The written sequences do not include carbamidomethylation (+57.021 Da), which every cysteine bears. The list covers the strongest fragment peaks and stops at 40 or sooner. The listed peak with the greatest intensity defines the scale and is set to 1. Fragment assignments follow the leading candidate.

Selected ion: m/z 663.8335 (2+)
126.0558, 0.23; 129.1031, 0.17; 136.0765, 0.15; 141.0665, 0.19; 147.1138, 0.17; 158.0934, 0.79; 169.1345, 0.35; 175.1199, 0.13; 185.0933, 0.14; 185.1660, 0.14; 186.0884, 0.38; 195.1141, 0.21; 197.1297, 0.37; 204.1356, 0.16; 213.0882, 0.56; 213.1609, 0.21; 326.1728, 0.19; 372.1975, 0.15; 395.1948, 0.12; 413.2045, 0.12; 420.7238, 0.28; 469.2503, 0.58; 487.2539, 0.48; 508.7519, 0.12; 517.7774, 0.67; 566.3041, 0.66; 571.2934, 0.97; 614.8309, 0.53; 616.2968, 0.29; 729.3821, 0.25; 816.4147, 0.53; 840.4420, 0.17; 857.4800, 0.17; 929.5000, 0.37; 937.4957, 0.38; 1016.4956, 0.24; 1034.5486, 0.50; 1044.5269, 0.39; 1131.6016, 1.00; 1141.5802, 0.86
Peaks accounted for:
147.1138	y1 +K
204.1356	y2 +G
487.2539	y5 +GPE
616.2968	y6 +E
729.3821	y7 +L
816.4147	y8 +S
929.5000	y9 +L
1044.5269	y10 +D
1141.5802	y11 +P
571.2934	y11^2
186.0884	b2 +NA
129.1031	y1-H2O
413.2045	y4-NH3
158.0934	a2
185.0933	internal-PD-CO
213.0882	internal-PD
326.1728	internal-PDL
Best candidate: NAPDLSLEGPEGK (99%)
Modifications: none | Molecular formula: C56H91N15O22 | Cleavages seen: 9 of 12 | Species: Homo sapiens | Residues the ladder does not order: N1-A2, G9-E11

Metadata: This sample is of Homo sapiens origin. Note that fragmentation was by HCD.